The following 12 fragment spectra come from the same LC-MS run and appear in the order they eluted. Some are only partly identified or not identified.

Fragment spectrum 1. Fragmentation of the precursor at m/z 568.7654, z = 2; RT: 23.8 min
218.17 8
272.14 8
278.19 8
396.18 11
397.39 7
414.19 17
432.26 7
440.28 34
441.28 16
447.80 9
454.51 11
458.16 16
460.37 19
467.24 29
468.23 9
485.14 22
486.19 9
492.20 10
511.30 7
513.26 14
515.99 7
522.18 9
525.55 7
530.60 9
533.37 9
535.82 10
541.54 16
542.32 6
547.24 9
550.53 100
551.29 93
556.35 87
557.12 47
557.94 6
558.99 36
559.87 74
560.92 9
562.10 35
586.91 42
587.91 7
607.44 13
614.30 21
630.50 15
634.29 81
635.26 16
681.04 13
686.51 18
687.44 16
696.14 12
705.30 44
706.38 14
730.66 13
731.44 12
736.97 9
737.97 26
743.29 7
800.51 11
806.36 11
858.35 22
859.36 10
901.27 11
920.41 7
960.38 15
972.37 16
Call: ESNTAC[Propionamide]ELAK (prob. 0.70)
Peak annotations: 634.29 (y5); 559.87 (p-H2O 2+); 705.30 (y6); 485.14 (b5-H2O); 460.37 (y4); 414.19 (b4-H2O); 635.26 (y5 iso1); 972.37 (b9-H2O); 706.38 (y6 iso1); 806.36 (y7 or b7); 901.27 (b8-H2O); 218.17 (y2); 432.26 (b4); 920.41 (y8)

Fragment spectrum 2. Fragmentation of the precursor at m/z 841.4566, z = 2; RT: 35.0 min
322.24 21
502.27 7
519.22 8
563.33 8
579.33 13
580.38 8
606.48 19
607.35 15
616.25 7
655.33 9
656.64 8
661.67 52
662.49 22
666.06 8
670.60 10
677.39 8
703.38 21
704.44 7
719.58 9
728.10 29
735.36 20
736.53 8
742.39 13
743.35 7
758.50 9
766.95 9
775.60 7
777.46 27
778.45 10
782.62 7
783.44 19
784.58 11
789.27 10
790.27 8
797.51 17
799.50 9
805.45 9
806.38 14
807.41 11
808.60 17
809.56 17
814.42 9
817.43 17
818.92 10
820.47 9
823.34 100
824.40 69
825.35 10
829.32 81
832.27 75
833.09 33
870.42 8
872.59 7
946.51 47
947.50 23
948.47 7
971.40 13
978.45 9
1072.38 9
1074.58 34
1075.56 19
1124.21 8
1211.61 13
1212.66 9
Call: ILDQHKNESTNIIR as its M+1 isotope (prob. 0.99)
Peak annotations: 946.51 (y8); 1074.58 (y9); 728.10 (y12 2+); 947.50 (y8 iso1); 703.38 (y6); 735.36 (b6); 1075.56 (y9 iso1); 606.48 (y10 2+); 1211.61 (y10); 579.33 (a5); 670.60 (y11 2+); 814.42 (y7-H2O); 1212.66 (y10 iso1); 978.45 (b8); 736.53 (b6 iso1); 704.44 (y6 iso1); 616.25 (y5)

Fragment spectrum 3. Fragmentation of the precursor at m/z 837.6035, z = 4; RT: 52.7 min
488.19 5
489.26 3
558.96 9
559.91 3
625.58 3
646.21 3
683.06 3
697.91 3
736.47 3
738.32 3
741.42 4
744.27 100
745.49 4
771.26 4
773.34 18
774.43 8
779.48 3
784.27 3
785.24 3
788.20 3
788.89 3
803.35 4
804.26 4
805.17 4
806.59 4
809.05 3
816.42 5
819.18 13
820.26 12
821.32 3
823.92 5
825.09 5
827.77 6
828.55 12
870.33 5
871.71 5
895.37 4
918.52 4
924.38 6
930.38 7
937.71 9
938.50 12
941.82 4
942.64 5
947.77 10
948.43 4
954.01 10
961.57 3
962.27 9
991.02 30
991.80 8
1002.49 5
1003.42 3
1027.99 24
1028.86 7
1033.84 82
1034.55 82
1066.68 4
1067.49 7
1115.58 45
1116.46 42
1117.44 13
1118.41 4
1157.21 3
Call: unidentified

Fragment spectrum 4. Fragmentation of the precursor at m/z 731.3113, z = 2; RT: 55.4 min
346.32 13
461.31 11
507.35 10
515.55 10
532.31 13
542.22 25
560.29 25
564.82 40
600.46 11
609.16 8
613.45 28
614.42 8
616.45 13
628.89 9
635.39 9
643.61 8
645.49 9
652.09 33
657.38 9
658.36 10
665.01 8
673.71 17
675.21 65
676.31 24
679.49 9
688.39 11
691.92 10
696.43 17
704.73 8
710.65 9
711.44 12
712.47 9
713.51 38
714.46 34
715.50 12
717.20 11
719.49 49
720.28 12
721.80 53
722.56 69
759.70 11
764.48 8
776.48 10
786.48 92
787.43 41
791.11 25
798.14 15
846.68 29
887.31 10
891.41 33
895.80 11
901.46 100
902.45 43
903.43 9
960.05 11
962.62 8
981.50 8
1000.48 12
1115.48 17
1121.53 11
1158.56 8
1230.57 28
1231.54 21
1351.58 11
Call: TEDDVDPDDIAQ[Deamidated]K (prob. 0.85) / TEDDVDPDDIAQK as its M+1 isotope (prob. 0.10)
A deamidated peptide is hard to tell from a heavier isotope of the unmodified one.
Peak annotations, assuming the first: 722.56 (p-H2O 2+); 675.21 (b6); 902.45 (y8); 787.43 (y7); 542.22 (b5-H2O); 560.29 (b5); 676.31 (b6 iso1); 1231.54 (y11); 1115.48 (b10); 532.31 (a5); 616.45 (y11 2+); 461.31 (b4); 887.31 (b8); 903.43 (y8 iso1); 1158.56 (a11)

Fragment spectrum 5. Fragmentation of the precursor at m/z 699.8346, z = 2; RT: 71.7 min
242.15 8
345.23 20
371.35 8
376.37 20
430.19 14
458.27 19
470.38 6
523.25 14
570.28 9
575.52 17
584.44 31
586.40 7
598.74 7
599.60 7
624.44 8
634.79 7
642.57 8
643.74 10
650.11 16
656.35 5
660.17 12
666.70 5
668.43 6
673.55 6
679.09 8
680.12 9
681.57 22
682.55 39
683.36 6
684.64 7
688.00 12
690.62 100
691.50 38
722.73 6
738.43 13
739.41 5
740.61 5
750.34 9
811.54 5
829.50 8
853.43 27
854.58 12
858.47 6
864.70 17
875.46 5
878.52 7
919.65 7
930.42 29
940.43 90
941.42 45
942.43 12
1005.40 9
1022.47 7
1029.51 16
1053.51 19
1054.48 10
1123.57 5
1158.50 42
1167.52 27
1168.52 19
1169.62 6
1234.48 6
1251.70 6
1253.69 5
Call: VMNLSDNTFTQK as its M+1 isotope (prob. 0.90)
Peak annotations: 690.62 (p-H2O 2+); 940.43 (y8); 941.42 (y8 iso1); 584.44 (y10 2+); 1167.52 (y10); 853.43 (y7); 376.37 (y3); 345.23 (b3); 1168.52 (y10 iso1); 1053.51 (y9); 458.27 (b4); 575.52 (y10-H2O 2+); 650.11 (y11 2+); 430.19 (a4); 523.25 (y4); 738.43 (y6); 854.58 (y7 iso1); 1054.48 (y9 iso1); 1005.40 (b9-NH3); 624.44 (y5); 1022.47 (b9); 858.47 (b8-NH3); 1251.70 (b11); 1234.48 (b11-NH3); 1123.57 (b10); 739.41 (y6 iso1); 875.46 (b8)

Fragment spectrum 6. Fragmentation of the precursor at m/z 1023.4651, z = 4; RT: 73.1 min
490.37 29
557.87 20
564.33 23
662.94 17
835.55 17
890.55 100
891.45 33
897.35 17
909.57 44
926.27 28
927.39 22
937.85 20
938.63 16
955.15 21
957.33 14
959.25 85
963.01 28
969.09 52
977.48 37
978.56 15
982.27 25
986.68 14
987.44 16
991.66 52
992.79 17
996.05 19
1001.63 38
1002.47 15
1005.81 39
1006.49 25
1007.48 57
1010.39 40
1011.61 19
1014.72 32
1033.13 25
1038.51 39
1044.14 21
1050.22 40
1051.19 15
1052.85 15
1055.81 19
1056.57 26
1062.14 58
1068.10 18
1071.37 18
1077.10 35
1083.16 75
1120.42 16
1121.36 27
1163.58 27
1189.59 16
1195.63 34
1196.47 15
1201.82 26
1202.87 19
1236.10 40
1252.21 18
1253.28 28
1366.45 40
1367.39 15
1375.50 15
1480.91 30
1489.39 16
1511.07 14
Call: unassigned

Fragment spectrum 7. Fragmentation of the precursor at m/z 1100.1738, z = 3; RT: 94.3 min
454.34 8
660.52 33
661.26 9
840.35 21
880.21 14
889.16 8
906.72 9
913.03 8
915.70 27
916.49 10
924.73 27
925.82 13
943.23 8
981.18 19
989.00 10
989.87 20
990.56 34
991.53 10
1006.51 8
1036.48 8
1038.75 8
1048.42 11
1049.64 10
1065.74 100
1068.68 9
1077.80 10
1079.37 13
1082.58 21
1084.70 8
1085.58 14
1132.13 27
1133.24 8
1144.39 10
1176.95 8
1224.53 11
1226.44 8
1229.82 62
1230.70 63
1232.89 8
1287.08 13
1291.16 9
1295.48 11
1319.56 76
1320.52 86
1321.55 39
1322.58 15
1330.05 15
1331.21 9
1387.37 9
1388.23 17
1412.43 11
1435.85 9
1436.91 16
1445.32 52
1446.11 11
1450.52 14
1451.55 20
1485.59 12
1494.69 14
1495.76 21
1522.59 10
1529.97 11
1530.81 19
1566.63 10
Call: no confident match

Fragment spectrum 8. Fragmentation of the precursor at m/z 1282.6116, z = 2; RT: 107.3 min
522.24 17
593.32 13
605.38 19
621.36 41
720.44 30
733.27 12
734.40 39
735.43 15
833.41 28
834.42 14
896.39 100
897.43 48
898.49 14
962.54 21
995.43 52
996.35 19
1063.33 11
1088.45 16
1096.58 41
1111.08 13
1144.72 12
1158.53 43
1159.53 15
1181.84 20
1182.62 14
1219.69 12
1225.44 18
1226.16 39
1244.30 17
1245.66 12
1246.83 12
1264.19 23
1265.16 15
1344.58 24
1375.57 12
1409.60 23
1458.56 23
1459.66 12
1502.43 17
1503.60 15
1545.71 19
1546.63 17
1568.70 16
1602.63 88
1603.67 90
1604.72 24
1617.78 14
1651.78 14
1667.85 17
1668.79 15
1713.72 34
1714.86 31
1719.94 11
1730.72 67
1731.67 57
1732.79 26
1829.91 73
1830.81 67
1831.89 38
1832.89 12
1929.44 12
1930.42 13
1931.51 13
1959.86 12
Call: IPFGGYVVQGSNGEYVYQTAEER as its M+1 isotope (prob. 0.90) / IPFGGYVVQGSN[Deamidated]GEYVYQTAEER (prob. 0.05)
A deamidated peptide is hard to tell from a heavier isotope of the unmodified one.
Peak annotations, assuming the first: 896.39 (y7); 1603.67 (y14 iso1); 1602.63 (y14); 1829.91 (y16); 1730.72 (y15); 1731.67 (y15 iso1); 995.43 (y8); 897.43 (y7 iso1); 1158.53 (y9); 734.40 (b7); 1713.72 (y15-NH3); 1714.86 (y15-NH3 iso1); 833.41 (b8); 1344.58 (y11); 1458.56 (y12); 1545.71 (y13); 996.35 (y8 iso1); 605.38 (y5); 1225.44 (y22 2+); 1546.63 (y13 iso1); 1667.85 (b16); 1568.70 (b15); 1088.45 (b11-NH3); 1159.53 (y9 iso1); 1668.79 (b16 iso1); 735.43 (b7 iso1); 834.42 (b8 iso1); 733.27 (y6); 1219.69 (b12); 1459.66 (y12 iso1)

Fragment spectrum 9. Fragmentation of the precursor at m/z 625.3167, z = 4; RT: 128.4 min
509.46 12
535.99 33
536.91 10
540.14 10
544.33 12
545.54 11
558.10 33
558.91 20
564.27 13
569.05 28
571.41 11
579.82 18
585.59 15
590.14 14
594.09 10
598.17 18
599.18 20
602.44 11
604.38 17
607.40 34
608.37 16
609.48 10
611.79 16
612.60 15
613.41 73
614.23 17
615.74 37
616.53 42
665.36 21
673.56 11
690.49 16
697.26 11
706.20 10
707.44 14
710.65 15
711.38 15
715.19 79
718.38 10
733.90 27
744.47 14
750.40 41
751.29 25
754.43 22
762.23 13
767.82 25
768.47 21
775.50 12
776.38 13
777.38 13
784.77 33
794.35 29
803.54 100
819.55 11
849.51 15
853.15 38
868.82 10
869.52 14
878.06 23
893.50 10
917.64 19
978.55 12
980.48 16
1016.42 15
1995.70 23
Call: IRDDLMPLC[Carbamidomethyl]HVALAVETC[Propionamide]GWK (prob. 0.70)
Peak annotations: 803.54 (b14 2+); 613.41 (b5); 853.15 (b15 2+); 535.99 (b14 3+); 558.10 (b9 2+); 784.77 (b20 3+); 794.35 (y6); 767.82 (b13 2+); 878.06 (y15 2+); 665.36 (y5); 917.64 (b16 2+); 614.23 (b5 iso1); 711.38 (b12 2+); 744.47 (b6); 776.38 (y6-H2O); 564.27 (y4); 893.50 (y7)

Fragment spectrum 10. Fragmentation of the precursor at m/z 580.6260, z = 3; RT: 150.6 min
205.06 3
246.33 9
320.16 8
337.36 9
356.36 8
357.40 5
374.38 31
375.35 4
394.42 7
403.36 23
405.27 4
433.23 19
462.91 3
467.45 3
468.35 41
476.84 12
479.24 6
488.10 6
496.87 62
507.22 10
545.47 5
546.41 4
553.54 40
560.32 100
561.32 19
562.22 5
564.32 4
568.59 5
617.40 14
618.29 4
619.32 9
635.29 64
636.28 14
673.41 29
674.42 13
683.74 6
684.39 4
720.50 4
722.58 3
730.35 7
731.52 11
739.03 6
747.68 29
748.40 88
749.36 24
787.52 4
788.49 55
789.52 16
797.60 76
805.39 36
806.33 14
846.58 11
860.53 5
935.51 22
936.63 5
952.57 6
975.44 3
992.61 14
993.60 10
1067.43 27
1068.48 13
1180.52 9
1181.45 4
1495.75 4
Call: no peptide assigned

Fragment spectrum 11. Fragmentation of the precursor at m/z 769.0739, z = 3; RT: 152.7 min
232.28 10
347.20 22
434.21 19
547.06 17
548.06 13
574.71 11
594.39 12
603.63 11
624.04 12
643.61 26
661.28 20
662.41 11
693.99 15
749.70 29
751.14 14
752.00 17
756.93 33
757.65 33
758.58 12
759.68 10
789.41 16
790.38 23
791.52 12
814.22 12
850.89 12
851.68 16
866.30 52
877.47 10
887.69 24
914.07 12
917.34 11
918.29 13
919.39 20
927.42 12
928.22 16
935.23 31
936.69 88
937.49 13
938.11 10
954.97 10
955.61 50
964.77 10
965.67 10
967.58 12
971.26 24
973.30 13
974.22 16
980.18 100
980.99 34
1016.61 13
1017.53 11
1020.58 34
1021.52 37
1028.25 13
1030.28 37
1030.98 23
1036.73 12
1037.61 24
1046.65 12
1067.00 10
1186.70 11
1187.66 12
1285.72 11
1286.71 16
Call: VFLTAAQTLAGLVTEENLSN[Deamidated]GR (prob. 0.98)
Peak annotations: 980.18 (b19 2+); 936.69 (b18 2+); 1030.28 (y20 2+); 1020.58 (y9); 643.61 (b13 2+); 887.69 (y17 2+); 1037.61 (b20 2+); 971.26 (b19-H2O 2+); 790.38 (y7); 347.20 (y3); 919.39 (y8); 661.28 (y6); 434.21 (y4); 693.99 (b14 2+); 1016.61 (b10); 791.52 (y7 iso1); 1186.70 (b12); 1285.72 (b13); 662.41 (y6 iso1); 232.28 (y2)

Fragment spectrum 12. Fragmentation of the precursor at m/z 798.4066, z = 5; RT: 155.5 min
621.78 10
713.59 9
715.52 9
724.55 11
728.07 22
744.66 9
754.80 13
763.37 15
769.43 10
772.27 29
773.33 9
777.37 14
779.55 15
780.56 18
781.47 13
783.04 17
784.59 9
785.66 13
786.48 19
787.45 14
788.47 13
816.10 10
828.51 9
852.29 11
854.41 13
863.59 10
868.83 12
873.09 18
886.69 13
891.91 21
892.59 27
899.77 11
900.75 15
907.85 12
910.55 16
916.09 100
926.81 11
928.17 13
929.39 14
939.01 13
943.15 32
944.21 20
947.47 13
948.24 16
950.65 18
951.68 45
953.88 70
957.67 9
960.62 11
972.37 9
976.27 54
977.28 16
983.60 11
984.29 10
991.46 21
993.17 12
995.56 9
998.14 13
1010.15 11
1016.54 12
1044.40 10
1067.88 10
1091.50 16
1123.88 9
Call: unknown

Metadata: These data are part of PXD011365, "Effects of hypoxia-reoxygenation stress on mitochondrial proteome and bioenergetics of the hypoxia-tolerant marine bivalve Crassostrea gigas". The sample was prepared from Magallana gigas. Sample details: material: gill mitochondria; extract: phosphoprotein-enriched mitochondrial proteins. Proteins were cut into peptides with trypsin. Ion dissociation was performed by CID. Fragment tolerance: 0.5 m/z.